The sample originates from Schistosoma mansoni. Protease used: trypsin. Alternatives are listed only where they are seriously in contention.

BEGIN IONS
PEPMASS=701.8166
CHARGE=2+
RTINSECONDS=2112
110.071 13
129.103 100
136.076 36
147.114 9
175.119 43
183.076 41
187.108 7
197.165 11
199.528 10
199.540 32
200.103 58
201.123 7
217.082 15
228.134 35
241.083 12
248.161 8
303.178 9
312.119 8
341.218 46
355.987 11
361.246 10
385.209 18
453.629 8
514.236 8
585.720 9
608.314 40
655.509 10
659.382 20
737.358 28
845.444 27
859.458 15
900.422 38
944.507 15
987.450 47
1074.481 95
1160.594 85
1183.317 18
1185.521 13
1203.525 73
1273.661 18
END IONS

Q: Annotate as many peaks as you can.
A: 136.076 is imm Y, 175.119 is y1, 183.076 is b2-NH3, 200.103 is b2, 217.082 is int. ES, 303.178 is y2, 312.119 is b3-NH3, 608.314 is y5, 737.358 is y6, 900.422 is y7, 987.450 is y8, 1074.481 is y9, 1185.521 is y10-H2O, 1203.525 is y10

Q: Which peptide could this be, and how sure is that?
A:
* AQESSYESAFQR, 0.99

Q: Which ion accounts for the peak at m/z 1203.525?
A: The annotation at m/z 1203.525 is y10, which stands for the last 10 residues (ESSYESAFQR), charge 1+.

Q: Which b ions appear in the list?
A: b2.

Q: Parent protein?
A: Putative junctophilin (G4VRF7), residues 436 to 447.